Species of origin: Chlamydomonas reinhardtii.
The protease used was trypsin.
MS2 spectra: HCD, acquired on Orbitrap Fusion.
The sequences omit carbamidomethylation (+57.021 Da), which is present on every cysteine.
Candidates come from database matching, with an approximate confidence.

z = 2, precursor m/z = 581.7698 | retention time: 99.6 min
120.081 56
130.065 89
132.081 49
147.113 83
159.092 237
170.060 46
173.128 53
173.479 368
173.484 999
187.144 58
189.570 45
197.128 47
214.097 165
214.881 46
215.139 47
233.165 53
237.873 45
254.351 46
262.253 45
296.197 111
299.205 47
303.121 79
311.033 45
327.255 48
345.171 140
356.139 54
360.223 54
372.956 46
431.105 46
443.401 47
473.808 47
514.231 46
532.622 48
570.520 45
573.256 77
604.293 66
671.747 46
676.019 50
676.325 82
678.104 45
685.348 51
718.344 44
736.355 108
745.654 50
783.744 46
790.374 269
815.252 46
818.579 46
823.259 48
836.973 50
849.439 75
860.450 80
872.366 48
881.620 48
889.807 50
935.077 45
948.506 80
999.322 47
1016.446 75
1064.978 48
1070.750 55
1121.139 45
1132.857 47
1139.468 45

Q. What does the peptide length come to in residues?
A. The peptide is 9 residues long.

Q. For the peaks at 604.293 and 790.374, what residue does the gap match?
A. The peaks are 186.081 apart, matching tryptophan (W) with residue mass 186.079.

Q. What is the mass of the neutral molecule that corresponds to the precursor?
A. That works out to 1161.525 Da: (m/z − 1.00728) × 2.

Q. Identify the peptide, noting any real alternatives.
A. WWWEDAAAK
Chance of being right: 99%

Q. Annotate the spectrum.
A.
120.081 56 unknown
130.065 89 unknown
132.081 49 unknown
147.113 83 y1
159.092 237 immonium W
170.060 46 unknown
173.128 53 unknown
173.479 368 unknown
173.484 999 unknown
187.144 58 unknown
189.570 45 unknown
197.128 47 unknown
214.097 165 unknown
214.881 46 unknown
215.139 47 unknown
233.165 53 unknown
237.873 45 unknown
254.351 46 unknown
262.253 45 unknown
296.197 111 unknown
299.205 47 unknown
303.121 79 unknown
311.033 45 unknown
327.255 48 unknown
345.171 140 a2
356.139 54 unknown
360.223 54 y4
372.956 46 unknown
431.105 46 unknown
443.401 47 unknown
473.808 47 unknown
514.231 46 unknown
532.622 48 unknown
570.520 45 unknown
573.256 77 precursor-NH3^2+
604.293 66 y6
671.747 46 unknown
676.019 50 unknown
676.325 82 unknown
678.104 45 unknown
685.348 51 unknown
718.344 44 unknown
736.355 108 unknown
745.654 50 unknown
783.744 46 unknown
790.374 269 y7
815.252 46 unknown
818.579 46 unknown
823.259 48 unknown
836.973 50 unknown
849.439 75 unknown
860.450 80 unknown
872.366 48 unknown
881.620 48 unknown
889.807 50 unknown
935.077 45 unknown
948.506 80 unknown
999.322 47 unknown
1016.446 75 unknown
1064.978 48 unknown
1070.750 55 unknown
1121.139 45 unknown
1132.857 47 unknown
1139.468 45 unknown

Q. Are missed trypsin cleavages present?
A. No site was missed.

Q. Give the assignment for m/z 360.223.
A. m/z 360.223 = y4; the last 4 residues (AAAK), charge 1+.